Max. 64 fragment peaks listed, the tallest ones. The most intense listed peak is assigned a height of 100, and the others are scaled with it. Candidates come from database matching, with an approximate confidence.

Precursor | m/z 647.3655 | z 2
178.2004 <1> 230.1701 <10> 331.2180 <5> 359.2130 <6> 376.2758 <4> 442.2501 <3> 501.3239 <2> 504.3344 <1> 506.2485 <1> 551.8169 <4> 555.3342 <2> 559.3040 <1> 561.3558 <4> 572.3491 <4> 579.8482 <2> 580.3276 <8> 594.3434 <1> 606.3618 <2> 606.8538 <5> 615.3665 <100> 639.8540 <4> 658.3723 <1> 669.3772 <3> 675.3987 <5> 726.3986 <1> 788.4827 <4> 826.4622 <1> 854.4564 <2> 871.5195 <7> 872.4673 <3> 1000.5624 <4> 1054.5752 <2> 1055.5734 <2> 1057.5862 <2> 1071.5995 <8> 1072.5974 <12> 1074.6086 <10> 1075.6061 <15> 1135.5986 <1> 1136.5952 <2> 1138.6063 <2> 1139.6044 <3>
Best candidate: [+229.1629]-EM[+15.9949]LNGQK[+229.1629] (90%)
Mods: a TMT 6/10/11-plex tag on the N-terminus, oxidation on M2 and a TMT 6/10/11-plex tag on K7
Molecular formula: C49[13C]8H98N12[15N]2O17S
Error: +0.0 ppm
Backbone bonds with an ion: 6 of 6
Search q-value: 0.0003
Protein match: Glycerol-3-phosphate dehydrogenase [NAD(+)], cytoplasmic (Gpd1, P13707)
Position in protein: 290-296
Residues whose order the peaks leave open: none
Peaks accounted for:
  376.2758 y1
  504.3344 y2
  561.3558 y3
  675.3987 y4
  788.4827 y5
  359.2130 b1
  506.2485 b2
  658.3723 y4-NH3
  871.5195 y6-CH4SO
  442.2501 b2-CH4SO
  555.3342 b3-CH4SO
  669.3772 b4-CH4SO
  726.3986 b5-CH4SO
  854.4564 b6-CH4SO
  331.2180 a1
  615.3665 p-CH4SO(2+)
  230.1701 cleaved tag

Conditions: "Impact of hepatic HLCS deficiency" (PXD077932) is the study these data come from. Organism: Mus musculus. Liver lysed in 8 M urea/TEAB, digested with LysC and trypsin, TMT 10-plex labelled, basic pH reverse-phase fractionation into 24 fractions, each run 2 h on Easy nLC 1200 with Orbitrap Fusion Lumos, HCD MS2. The sample: run type: fraction series; material: liver; genotype: Hlcs floxed; time: 24 h fasted; tmt mix: eGFP-injected control and iCre-injected Hlcs liver knockout; fraction: 15. The digest was prepared with trypsin. Fragmentation was carried out by HCD, with Orbitrap Fusion Lumos as the instrument.